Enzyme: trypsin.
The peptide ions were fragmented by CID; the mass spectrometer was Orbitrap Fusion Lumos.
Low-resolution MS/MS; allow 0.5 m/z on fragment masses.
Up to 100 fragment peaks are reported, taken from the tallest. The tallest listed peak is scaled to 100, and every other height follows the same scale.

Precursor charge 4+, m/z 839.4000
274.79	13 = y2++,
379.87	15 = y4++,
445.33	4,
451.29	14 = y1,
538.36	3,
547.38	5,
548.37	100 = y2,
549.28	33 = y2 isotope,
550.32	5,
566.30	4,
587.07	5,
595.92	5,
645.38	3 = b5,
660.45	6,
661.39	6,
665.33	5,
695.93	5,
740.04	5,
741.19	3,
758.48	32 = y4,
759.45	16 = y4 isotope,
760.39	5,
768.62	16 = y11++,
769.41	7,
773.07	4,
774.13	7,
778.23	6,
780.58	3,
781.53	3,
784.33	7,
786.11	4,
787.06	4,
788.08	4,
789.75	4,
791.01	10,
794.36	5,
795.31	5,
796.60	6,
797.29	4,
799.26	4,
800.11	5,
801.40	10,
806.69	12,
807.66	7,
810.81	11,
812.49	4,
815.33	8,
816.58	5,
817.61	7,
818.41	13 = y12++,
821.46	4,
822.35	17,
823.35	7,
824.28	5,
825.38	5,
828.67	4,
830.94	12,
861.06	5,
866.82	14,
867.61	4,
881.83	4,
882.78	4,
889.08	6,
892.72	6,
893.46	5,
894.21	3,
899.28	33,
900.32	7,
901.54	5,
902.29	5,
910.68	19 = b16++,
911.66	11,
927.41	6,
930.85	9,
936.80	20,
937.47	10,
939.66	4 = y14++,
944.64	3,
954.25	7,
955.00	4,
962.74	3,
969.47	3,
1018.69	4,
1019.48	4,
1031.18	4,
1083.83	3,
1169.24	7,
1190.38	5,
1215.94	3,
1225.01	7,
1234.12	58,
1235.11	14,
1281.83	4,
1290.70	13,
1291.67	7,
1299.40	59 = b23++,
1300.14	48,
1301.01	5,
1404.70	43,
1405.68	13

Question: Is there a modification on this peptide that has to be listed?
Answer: Modified: yes (a TMTpro tag on K27).

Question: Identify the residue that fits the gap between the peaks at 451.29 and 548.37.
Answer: The spacing of 97.08 matches proline (P), whose residue mass is 97.05.

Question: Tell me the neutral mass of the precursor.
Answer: 3353.571 Da, found by subtracting 1.00728 from the m/z and multiplying the difference by 4.

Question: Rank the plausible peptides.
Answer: TREEEEDSTIEASDQVSDDTVEMPLPK(tmtpro) (99%)

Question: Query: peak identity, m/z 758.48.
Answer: m/z 758.48, ion y4, the last 4 residues (PLPK), charge 1+.

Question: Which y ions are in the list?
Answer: y1, y2, y4, y11, y12 and y14.

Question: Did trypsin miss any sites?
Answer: Missed sites: 1, after R2.

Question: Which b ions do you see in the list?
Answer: b5, b16 and b23.